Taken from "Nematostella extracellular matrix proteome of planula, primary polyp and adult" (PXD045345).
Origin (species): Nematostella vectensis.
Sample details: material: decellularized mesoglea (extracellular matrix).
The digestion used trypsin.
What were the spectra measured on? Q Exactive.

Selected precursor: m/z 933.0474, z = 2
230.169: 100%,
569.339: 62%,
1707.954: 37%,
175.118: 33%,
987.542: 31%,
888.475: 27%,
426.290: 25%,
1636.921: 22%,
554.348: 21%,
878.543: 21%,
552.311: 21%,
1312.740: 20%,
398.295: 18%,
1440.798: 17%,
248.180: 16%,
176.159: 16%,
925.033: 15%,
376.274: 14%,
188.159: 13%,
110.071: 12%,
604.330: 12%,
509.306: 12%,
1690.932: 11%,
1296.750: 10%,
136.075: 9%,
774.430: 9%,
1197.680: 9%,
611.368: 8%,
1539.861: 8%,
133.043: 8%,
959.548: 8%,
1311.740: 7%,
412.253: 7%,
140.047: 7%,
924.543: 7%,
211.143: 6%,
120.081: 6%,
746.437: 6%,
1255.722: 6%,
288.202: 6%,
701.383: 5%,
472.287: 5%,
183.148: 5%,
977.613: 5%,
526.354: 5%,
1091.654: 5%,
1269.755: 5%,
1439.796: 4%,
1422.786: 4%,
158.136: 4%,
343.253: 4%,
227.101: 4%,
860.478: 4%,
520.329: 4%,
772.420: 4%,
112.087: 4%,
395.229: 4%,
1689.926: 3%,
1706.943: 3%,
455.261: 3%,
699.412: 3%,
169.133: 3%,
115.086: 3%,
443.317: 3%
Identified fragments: 175.118 (y1 +R), 288.202 (y2 +L), 472.287 (y4 +PS), 569.339 (y5 +P), 878.543 (y8 +PLV), 977.613 (y9 +V), 1091.654 (y10 +N), 1311.740 (y12 +GY), 1439.796 (y13 +Q), 426.290 (b2 +[TMT6plex]-PV), 554.348 (b3 +Q), 611.368 (b4 +G), 774.430 (b5 +Y), 888.475 (b6 +N), 987.542 (b7 +V), 1197.680 (b9 +PL), 1296.750 (b10 +V), 455.261 (y4-NH3), 552.311 (y5-NH3), 398.295 (a2), 526.354 (a3), 746.437 (a5), 860.478 (a6), 959.548 (a7), 183.148 (internal PL-CO), 211.143 (internal PL), 395.229 (internal PPSL), 112.087 (immonium R-NH3), 136.075 (immonium Y), 230.169 (tag ion)
Call: [TMT6plex]-PVQGYNVPLVPPSLR - confident, 99%
Intensity explained: 60%
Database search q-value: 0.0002
From protein: WASH1 WAHD domain-containing protein (NEMVEDRAFT_v1g242858, A7S4U2)
Position in protein: 2-16
Species: Nematostella vectensis
Observed mass: 1864.080 Da
Stretches of unproven order: P1-V2, P8-L9, P12-S13